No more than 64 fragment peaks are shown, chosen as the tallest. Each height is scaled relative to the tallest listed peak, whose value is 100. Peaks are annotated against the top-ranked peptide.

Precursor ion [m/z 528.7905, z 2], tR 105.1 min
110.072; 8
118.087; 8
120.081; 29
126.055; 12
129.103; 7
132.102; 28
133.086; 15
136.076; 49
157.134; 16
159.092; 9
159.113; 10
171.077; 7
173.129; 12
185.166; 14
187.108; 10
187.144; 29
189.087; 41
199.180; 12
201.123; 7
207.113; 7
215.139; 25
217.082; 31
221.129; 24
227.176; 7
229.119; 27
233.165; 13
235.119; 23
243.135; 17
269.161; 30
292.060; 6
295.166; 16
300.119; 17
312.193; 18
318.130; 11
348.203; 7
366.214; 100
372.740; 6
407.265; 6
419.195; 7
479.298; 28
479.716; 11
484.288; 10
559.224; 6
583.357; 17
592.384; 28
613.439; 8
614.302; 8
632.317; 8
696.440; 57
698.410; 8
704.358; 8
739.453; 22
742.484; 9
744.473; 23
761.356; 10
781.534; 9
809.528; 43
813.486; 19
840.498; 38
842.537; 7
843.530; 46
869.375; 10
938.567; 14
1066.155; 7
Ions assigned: 132.102 [y1] | 269.161 [y2] | 366.214 [y3] | 479.298 [y4] | 592.384 [y5] | 739.453 [y6] | 840.498 [y7] | 217.082 [b2] | 318.130 [b3] | 348.203 [y3-H2O] | 300.119 [b3-H2O] | 189.087 [a2] | 110.072 [imm H] | 120.081 [imm F]
First choice: SETFLLPHL
How sure: very high
PTMs: none
Elemental formula: C50H77N11O14
Monoisotopic mass: 1055.5651 Da
Precursor mass error: +1.2 ppm
Backbone bonds with an ion: 7 of 8
Protein match: Nucleolar protein 11 (NOL11, Q9H8H0)
Protein's organism: Homo sapiens
Neutral mass: 1055.566 Da
Order not shown by the fragments: S1-E2

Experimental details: The origin of the sample is Homo sapiens. Sample conditions: material: primary tumor tissue (colon); clinical group: colorectal adenocarcinoma; extract: HLA class I peptides (W6/32 immunoprecipitation). The peptides went into the measurement without being digested by a protease. Instrument for these spectra: Orbitrap Ascend.